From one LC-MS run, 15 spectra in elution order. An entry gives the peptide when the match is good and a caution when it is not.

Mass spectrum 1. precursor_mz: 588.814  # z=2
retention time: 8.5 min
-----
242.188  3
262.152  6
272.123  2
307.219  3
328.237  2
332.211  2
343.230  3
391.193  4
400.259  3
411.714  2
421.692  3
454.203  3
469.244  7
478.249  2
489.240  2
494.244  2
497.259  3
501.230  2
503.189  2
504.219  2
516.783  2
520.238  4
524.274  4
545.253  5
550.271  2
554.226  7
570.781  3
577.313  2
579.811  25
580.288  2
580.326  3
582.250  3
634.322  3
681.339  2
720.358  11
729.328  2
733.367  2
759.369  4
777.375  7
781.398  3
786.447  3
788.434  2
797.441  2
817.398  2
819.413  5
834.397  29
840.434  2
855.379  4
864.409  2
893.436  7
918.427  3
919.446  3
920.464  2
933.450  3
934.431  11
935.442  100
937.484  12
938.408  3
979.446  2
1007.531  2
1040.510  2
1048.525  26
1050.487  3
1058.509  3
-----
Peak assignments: 262.152 = y_2 +SR, 391.193 = y_3 +E, 520.238 = y_4 +E, 720.358 = y_6 +SL, 777.375 = y_7 +G, 834.397 = y_8 +G, 935.442 = y_9 +T, 242.188 = b_2 +K(me)V, 343.230 = b_3 +T, 400.259 = b_4 +G, 786.447 = b_8, 759.369 = y_7-H2O, 918.427 = y_9-NH3, 579.811 = prec-H2O²⁺
Likeliest peptide: K(me)VTGGSLEESR (prob. 45%)

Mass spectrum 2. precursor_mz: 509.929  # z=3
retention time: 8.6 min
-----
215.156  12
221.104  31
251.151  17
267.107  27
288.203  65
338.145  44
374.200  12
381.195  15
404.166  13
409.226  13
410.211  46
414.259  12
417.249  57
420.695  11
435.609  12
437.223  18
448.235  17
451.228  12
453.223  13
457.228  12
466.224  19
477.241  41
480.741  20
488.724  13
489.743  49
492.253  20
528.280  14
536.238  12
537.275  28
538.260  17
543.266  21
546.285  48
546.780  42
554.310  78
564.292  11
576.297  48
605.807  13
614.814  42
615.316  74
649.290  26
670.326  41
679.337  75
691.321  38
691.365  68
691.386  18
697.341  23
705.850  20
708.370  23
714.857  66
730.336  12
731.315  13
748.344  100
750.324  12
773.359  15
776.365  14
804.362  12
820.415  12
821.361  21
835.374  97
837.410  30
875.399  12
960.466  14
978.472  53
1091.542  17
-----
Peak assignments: none made
Likeliest peptide: none found

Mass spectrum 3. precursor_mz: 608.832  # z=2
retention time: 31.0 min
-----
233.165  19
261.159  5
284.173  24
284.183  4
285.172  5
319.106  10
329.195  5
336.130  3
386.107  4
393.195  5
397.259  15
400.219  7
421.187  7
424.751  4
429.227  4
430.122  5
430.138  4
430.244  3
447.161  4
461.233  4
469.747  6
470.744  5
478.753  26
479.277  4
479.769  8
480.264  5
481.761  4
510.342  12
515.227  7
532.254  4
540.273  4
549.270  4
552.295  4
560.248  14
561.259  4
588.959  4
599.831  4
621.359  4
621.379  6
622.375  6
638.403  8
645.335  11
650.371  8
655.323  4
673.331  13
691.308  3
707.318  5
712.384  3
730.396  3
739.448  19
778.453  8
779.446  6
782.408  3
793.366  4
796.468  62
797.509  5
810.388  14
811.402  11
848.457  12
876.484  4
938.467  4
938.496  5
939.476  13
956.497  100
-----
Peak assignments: 284.173 = y_2 +HK, 397.259 = y_3 +I, 510.342 = y_4 +L, 638.403 = y_5 +Q, 739.448 = y_6 +T, 796.468 = y_7 +G, 956.497 = y_8 +C(cam), 478.753 = y_8²⁺, 261.159 = b_2 +FI, 421.187 = b_3 +C(cam), 707.318 = b_6 +GTQ, 621.379 = y_5-NH3, 778.453 = y_7-H2O, 779.446 = y_7-NH3, 938.496 = y_8-H2O, 939.476 = y_8-NH3, 469.747 = y_8-H2O²⁺, 233.165 = a_2, 393.195 = a_3, 599.831 = prec-H2O²⁺, 319.106 = int(C(cam)GT), 400.219 = int(GTQL)
Likeliest peptide: FIC(cam)GTQLIHK (prob. 75%)

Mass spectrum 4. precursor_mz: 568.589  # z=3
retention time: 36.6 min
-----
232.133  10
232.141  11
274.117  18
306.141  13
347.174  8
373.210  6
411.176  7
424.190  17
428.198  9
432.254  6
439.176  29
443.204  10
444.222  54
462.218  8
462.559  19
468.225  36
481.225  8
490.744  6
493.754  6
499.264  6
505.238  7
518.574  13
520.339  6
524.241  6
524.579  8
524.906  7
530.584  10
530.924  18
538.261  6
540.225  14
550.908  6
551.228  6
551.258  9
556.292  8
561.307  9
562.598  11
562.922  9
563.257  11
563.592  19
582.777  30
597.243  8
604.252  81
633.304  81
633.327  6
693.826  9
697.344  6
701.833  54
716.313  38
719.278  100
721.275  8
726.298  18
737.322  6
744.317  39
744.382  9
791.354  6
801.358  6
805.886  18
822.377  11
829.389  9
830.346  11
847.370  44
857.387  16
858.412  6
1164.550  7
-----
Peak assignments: 232.141 = y_2 +GR, 444.222 = y_4 +PS(fo), 604.252 = y_5 +C(cam), 719.278 = y_6 +D, 847.370 = y_7 +K, 424.190 = y_7²⁺, 1164.550 = y_10 +GFL, 582.777 = y_10²⁺, 540.225 = b_4, 597.243 = b_5 +G, 744.317 = b_6 +F, 857.387 = b_7 +L, 830.346 = y_7-NH3, 726.298 = b_6-H2O, 716.313 = a_6, 562.922 = prec-NH3³⁺, 411.176 = int(WHS), 563.257 = prec-NH3³⁺ 13C, 563.592 = prec-NH3³⁺ 13C2
Likeliest peptide: EWHSGFLKDC(cam)PS(fo)GR (prob. 90%)
PTMs: carbamidomethylation on C10 and formylation on S12
Formula: C74H106N22O23S
Explained intensity: 49%

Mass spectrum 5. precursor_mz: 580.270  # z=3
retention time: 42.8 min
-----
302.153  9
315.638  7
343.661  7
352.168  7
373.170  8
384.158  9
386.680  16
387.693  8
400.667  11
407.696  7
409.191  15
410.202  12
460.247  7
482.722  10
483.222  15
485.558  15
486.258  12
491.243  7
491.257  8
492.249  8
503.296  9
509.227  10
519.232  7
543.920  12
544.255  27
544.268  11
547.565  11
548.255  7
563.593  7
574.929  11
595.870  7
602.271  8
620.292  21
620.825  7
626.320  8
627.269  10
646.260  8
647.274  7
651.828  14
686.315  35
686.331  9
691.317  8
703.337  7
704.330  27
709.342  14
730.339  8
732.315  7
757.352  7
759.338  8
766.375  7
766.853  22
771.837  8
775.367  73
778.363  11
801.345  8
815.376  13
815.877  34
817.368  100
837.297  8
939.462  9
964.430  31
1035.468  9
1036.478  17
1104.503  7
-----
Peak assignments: 491.243 = y_4, 620.292 = y_5 +E, 703.337 = y_6 +T(-h2o), 352.168 = y_6²⁺, 817.368 = y_7 +N, 409.191 = y_7²⁺, 964.430 = y_8 +F, 482.722 = y_8²⁺, 1035.468 = y_9 +A, 627.269 = y_11²⁺ +MS, 373.170 = b_3 +KED, 486.258 = b_4 +L, 704.330 = b_6 +MS, 775.367 = b_7 +A, 1036.478 = b_9 +FN, 602.271 = y_5-H2O, 400.667 = y_7-NH3²⁺, 509.227 = y_9-H2O²⁺, 1104.503 = y_10-H2O, 732.315 = y_13-H2O²⁺, 686.315 = b_6-H2O, 343.661 = b_6-H2O²⁺, 757.352 = b_7-H2O
Likeliest peptide: KEDLMSAFNT(-h2o)EDQTK (prob. 85%)
PTMs: dehydration on T10
Formula: C73H115N19O28S
Explained intensity: 50%

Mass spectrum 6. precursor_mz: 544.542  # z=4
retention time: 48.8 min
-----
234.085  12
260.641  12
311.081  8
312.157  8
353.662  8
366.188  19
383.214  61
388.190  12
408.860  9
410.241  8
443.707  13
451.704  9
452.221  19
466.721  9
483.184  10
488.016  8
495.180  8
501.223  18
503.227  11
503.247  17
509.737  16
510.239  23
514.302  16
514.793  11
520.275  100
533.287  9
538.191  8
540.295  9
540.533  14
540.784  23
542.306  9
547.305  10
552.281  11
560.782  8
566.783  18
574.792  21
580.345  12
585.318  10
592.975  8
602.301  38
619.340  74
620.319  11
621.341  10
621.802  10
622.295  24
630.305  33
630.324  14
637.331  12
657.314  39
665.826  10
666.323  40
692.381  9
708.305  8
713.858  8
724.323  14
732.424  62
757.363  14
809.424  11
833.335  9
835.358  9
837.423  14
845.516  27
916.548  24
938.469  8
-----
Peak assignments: 383.214 = y_3 +AHR, 520.275 = y_4 +H, 260.641 = y_4²⁺, 619.340 = y_5 +V, 732.424 = y_6 +L, 845.516 = y_7 +L, 916.548 = y_8 +A, 692.381 = y_12²⁺, 452.221 = b_8²⁺, 509.737 = b_9²⁺ +D, 630.305 = b_11²⁺ +LQ, 665.826 = b_12²⁺ +A, 366.188 = y_3-NH3, 503.247 = y_4-NH3, 514.302 = y_9-NH3²⁺, 637.331 = b_6-H2O, 388.190 = b_7-NH3²⁺, 443.707 = b_8-NH3²⁺, 501.223 = b_9-NH3²⁺, 621.802 = b_11-NH3²⁺, 657.314 = b_12-NH3²⁺, 713.858 = b_13-NH3²⁺
Likeliest peptide: NPTQLTHE(-h2o)DLQALLVHAHR (prob. 45%); else NPTQLTHED(-h2o)LQALLVHAHR (prob. 30%); else NPTQLT(-h2o)HEDLQALLVHAHR (prob. 10%); else NPT(-h2o)QLTHEDLQALLVHAHR (prob. 5%)

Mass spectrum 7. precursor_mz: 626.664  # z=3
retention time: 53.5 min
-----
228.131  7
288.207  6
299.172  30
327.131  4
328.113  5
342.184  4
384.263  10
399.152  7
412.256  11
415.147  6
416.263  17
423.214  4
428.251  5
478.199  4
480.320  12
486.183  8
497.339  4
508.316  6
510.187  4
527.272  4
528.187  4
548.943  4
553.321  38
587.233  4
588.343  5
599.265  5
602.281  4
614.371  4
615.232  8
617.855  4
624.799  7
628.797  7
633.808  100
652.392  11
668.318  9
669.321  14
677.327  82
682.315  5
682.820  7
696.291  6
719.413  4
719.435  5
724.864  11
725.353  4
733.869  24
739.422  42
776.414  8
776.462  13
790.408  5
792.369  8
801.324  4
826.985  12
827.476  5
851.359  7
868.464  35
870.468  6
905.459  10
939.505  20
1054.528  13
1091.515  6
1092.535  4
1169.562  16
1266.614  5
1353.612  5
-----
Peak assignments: 288.207 = y_2 +IR, 416.263 = y_3 +Q, 553.321 = y_4 +H, 652.392 = y_5 +V, 733.869 = y_13²⁺, 790.408 = y_14²⁺ +L, 527.272 = y_14³⁺, 299.172 = b_3 +ALN, 412.256 = b_4 +L, 724.864 = y_13-H2O²⁺, 725.353 = y_13-NH3²⁺, 384.263 = a_4, 328.113 = int(PDN(deam)), 399.152 = int(PDN(deam)A), 415.147 = int(SPDN(deam))
Likeliest peptide: ALNLVSPDN(deam)AETVHQIR (prob. 60%)

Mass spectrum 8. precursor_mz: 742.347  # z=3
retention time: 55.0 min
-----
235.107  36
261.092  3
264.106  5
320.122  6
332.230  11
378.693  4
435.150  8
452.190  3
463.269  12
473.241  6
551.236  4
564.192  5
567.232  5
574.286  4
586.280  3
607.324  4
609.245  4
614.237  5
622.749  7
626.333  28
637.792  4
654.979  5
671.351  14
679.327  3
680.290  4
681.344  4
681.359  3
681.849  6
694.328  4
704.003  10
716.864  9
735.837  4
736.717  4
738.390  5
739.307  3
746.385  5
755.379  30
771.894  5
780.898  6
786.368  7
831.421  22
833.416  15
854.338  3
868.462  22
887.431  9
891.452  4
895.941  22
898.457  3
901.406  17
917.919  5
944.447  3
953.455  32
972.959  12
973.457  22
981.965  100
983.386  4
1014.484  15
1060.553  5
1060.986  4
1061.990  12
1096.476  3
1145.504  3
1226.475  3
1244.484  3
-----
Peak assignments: 332.230 = y_2 +K(cam)K, 463.269 = y_3 +M, 626.333 = y_4 +Y, 755.379 = y_5 +E, 868.462 = y_6 +L, 681.344 = y_10²⁺, 716.864 = y_11²⁺ +A, 780.898 = y_12²⁺ +Q, 831.421 = y_13²⁺ +T, 895.941 = y_14²⁺ +E, 953.455 = y_15²⁺ +D, 981.965 = y_16²⁺ +G, 654.979 = y_16³⁺, 704.003 = y_17³⁺ +F, 320.122 = b_3 +DFG, 435.150 = b_4 +D, 564.192 = b_5 +E, 1244.484 = b_11, 622.749 = b_11²⁺, 735.837 = b_13²⁺ +LL, 771.894 = y_12-H2O²⁺, 887.431 = y_14-NH3²⁺, 944.447 = y_15-H2O²⁺, 972.959 = y_16-H2O²⁺, 973.457 = y_16-NH3²⁺, 983.386 = b_9-H2O, 1226.475 = b_11-H2O, 614.237 = b_11-NH3²⁺, 235.107 = a_2, 452.190 = int(QAHD), 681.849 = y_10²⁺ 13C
Likeliest peptide: DFGDETQAHDQLLEYMK(cam)K (prob. 70%); else DFGDETQAHDQLLEYMKK(cam) (prob. 5%)

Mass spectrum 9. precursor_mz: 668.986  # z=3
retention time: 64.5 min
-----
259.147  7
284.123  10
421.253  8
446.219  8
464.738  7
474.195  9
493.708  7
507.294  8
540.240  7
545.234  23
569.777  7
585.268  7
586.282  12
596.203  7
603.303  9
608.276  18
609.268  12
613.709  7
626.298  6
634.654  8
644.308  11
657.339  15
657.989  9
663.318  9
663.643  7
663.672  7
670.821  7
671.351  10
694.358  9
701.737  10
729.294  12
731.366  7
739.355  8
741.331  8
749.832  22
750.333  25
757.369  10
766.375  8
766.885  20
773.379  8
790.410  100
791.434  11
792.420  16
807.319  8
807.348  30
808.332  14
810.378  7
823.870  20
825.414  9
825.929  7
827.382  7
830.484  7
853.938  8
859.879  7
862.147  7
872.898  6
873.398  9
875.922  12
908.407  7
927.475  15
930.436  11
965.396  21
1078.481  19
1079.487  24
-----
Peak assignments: 507.294 = y_4, 790.410 = y_7 +PAD, 927.475 = y_8 +H, 757.369 = y_14²⁺, 626.298 = y_17³⁺ +FSE, 965.396 = b_9, 1078.481 = b_10 +L, 608.276 = b_11²⁺ +H, 749.832 = b_14²⁺ +PAD, 872.898 = b_16²⁺ +FV, 773.379 = y_7-NH3, 930.436 = y_17-NH3²⁺, 474.195 = b_4-H2O, 545.234 = b_5-H2O, 807.319 = b_7-H2O, 741.331 = b_14-NH3²⁺, 663.318 = prec-NH3³⁺, 284.123 = int(PAD), 750.333 = b_14²⁺ 13C, 873.398 = b_16²⁺ 13C, 1079.487 = b_10 13C
Likeliest peptide: QFSEAFDT(-h2o)GLHPADFVNK (prob. 30%); else QFS(-h2o)EAFDTGLHPADFVNK (prob. 25%); else QFSE(-h2o)AFDTGLHPADFVNK (prob. 15%); else QFSEAFD(-h2o)TGLHPADFVNK (prob. 15%)

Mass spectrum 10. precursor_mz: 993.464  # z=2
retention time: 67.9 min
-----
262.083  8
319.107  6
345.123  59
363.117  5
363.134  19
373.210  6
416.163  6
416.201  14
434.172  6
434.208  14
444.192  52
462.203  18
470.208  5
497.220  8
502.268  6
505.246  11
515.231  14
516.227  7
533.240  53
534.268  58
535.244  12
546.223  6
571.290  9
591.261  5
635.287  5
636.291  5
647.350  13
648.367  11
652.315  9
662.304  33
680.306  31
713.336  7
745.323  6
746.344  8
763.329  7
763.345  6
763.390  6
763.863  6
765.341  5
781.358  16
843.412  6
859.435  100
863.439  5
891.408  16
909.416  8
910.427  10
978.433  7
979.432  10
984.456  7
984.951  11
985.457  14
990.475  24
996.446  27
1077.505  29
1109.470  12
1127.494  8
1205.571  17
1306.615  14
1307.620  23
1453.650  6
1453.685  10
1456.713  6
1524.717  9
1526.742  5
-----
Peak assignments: none made
Likeliest peptide: unknown

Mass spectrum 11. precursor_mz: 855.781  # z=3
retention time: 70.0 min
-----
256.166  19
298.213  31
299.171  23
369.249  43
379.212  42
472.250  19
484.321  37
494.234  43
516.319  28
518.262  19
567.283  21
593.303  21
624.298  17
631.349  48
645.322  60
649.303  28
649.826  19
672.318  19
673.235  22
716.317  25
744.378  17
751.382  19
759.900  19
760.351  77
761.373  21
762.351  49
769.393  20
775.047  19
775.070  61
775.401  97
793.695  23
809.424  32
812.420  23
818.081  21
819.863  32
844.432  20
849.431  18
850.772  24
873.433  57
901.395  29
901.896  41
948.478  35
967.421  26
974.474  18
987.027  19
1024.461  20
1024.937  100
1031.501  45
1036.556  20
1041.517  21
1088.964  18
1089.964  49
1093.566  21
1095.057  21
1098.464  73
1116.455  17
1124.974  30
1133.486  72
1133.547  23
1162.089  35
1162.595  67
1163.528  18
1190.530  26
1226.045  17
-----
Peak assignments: 484.321 = y_4, 948.478 = y_8, 649.826 = y_11²⁺ +NHV, 987.027 = y_17²⁺, 1036.556 = y_18²⁺ +V, 1162.595 = y_20²⁺ +HD, 775.401 = y_20³⁺, 818.081 = y_21³⁺ +Q, 379.212 = b_3 +IQH, 494.234 = b_4 +D, 593.303 = b_5 +V, 759.900 = b_13²⁺, 809.424 = b_14²⁺ +V, 1041.517 = b_18²⁺, 751.382 = b_13-NH3²⁺
Likeliest peptide: IQHDVYAQ(deam)VLVNHVYDADVLPR (prob. 35%); else IQHDVYAQVLVN(deam)HVYDADVLPR (prob. 15%)

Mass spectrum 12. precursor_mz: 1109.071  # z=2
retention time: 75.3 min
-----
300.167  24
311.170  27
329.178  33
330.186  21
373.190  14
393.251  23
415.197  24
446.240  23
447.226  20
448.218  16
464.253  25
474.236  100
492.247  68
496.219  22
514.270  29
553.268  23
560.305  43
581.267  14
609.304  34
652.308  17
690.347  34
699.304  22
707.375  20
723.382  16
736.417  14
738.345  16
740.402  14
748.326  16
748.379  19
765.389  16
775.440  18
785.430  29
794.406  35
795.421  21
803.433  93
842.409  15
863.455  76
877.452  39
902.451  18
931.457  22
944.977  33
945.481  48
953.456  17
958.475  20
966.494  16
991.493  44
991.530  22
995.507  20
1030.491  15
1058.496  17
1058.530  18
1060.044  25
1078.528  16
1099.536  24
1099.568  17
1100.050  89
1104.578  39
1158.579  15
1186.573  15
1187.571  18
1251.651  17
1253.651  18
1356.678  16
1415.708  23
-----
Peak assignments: 795.421 = y_7, 958.475 = y_8 +Y, 1187.571 = y_10 +QT, 300.167 = b_2 +IW, 415.197 = b_3 +D, 514.270 = b_4 +V, 931.457 = b_9, 1158.579 = b_11 +VQ, 842.409 = b_8-H2O, 1100.050 = prec-H2O²⁺
Likeliest peptide: IWDVTTGSAVQTYTFGSE(me)LK (prob. 35%)

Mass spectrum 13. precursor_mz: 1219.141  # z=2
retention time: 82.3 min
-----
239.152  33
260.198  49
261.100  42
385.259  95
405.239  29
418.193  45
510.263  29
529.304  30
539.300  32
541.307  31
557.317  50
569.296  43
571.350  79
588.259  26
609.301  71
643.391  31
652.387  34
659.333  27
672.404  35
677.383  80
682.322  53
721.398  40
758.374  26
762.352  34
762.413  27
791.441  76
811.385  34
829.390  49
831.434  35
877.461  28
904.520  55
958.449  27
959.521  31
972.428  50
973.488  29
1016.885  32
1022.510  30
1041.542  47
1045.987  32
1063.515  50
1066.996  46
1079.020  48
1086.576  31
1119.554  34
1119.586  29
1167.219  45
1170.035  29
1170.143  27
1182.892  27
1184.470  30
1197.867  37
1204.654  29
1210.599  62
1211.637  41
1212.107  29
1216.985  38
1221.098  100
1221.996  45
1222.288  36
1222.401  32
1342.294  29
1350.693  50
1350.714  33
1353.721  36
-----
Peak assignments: 385.259 = y_3 +PLR, 571.350 = y_5 +SV, 791.441 = y_7 +GY, 904.520 = y_8 +I, 1350.714 = y_12, 557.317 = b_5, 1086.576 = b_9, 539.300 = b_5-H2O, 652.387 = b_6-H2O, 758.374 = b_13-NH3²⁺
Likeliest peptide: LGSLWLC(cam)QKPSFDIGYSVPLR as its M+1 isotope (prob. 80%)

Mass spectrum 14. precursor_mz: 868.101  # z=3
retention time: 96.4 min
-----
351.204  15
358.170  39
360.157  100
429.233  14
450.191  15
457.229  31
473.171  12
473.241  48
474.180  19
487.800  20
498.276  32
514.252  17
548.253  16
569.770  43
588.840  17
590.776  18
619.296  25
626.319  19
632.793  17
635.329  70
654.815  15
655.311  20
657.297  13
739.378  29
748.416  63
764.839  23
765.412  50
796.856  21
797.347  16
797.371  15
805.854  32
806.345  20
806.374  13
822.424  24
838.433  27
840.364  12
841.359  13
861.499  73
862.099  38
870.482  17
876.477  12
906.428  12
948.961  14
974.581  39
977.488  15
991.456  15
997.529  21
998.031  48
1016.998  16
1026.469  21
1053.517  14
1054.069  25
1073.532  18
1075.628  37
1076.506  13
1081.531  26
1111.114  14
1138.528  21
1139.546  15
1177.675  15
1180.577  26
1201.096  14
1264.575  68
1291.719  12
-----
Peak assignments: 739.378 = y_6, 838.433 = y_7 +V, 1081.531 = y_9 +NE, 1180.577 = y_10 +V, 765.412 = b_7, 977.488 = b_9 +PD, 862.099 = prec-NH3³⁺
Likeliest peptide: NPTPELLPDMEAIVNEVNFTTTR as its M+1 isotope (prob. 65%)

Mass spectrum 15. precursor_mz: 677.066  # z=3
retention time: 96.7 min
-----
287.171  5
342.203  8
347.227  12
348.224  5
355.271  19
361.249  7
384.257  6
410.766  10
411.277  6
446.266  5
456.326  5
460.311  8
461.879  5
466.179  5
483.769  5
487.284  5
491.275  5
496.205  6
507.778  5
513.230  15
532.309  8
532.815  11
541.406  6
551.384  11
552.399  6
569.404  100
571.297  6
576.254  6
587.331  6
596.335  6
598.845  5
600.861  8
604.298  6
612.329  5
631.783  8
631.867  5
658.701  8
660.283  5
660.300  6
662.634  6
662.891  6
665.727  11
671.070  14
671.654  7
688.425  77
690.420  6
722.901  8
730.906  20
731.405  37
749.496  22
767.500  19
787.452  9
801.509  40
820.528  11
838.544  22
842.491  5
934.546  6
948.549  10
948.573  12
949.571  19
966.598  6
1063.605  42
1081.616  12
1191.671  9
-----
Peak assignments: 347.227 = y_3 +LSK, 460.311 = y_4 +I, 688.425 = y_6 +DI, 801.509 = y_7 +I, 948.573 = y_8 +F, 1063.605 = y_9 +D, 532.309 = y_9²⁺, 1191.671 = y_10 +Q, 596.335 = y_10²⁺, 730.906 = y_13²⁺ +PTA, 787.452 = y_14²⁺ +I, 355.271 = b_3 +K(me)IV, 456.326 = b_4 +T, 569.404 = b_5 +I, 767.500 = b_7 +PT, 384.257 = b_7²⁺, 838.544 = b_8 +A, 966.598 = b_9 +Q, 1081.616 = b_10 +D, 587.331 = y_10-H2O²⁺, 551.384 = b_5-H2O, 749.496 = b_7-H2O, 820.528 = b_8-H2O, 410.766 = b_8-H2O²⁺, 949.571 = b_9-NH3, 662.891 = b_12-NH3²⁺, 541.406 = a_5, 671.070 = prec-H2O³⁺, 342.203 = int(IDI), 513.230 = int(PTAQD), 660.300 = int(PTAQDF), 532.815 = y_9²⁺ 13C
Likeliest peptide: K(me)IVTIPTAQDFIDIILSK (prob. 85%)
PTMs: methylation on K1
Formula: C95H161N21O27
Explained intensity: 71%

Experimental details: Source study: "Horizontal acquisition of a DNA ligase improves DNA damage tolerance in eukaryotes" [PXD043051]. Sample origin: Adineta vaga. Cleavage enzyme: trypsin. Measurements were performed with timsTOF Pro as the instrument.